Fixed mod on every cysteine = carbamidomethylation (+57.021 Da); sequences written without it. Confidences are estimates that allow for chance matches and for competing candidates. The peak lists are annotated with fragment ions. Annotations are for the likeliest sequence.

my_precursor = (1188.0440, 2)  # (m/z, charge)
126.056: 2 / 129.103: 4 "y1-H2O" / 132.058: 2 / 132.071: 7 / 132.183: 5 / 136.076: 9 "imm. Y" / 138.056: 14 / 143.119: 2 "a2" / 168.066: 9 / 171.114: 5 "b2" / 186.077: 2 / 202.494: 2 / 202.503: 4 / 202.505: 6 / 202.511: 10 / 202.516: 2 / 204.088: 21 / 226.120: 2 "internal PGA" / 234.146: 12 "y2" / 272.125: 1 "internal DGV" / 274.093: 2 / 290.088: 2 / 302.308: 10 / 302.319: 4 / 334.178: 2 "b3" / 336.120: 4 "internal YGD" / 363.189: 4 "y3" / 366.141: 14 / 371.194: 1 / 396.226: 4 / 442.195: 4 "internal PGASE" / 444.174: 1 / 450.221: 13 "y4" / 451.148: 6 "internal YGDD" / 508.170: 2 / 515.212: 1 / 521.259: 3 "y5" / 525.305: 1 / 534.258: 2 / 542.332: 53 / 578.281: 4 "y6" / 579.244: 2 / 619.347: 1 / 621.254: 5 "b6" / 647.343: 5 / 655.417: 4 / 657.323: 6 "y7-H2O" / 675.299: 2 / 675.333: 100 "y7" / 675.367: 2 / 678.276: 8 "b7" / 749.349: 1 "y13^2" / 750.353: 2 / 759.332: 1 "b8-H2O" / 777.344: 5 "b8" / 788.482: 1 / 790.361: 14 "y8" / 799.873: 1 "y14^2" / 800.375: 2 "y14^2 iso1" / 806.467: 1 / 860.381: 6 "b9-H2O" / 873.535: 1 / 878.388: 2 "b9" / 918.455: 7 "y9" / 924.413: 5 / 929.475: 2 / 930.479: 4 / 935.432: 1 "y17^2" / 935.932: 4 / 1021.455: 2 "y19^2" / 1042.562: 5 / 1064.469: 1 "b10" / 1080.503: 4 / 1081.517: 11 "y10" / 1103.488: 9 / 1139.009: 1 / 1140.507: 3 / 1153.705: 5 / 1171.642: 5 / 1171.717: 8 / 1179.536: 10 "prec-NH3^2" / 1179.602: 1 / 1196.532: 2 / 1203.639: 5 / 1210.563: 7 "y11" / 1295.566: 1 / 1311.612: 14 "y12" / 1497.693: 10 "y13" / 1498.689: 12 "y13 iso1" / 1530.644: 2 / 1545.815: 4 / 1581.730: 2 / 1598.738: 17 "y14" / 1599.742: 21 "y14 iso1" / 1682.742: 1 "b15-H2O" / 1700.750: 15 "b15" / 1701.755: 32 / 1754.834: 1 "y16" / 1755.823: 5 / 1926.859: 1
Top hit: VAYGDDGVTWTEYKDPGASESK
Estimated confidence: 99%
PTMs: none
Formula: C104H151N25O39
Precursor error: +5.6 ppm
Share of listed intensity explained: 53%
Backbone bonds with an ion: 18 of 21
Protein: Lactadherin (MFGE8, Q95114)
Protein positions: 361-382
Measured neutral mass: 2374.073 Da
Residues whose order the peaks leave open: V1-A2, G4-D5, S21-K22

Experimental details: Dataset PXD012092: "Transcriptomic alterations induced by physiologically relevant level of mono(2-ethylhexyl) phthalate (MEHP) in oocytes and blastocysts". Species: Bos taurus. Sample details: material: in vitro matured oocytes (pool of 200). Proteolytic enzyme: trypsin. The data come from Q Exactive.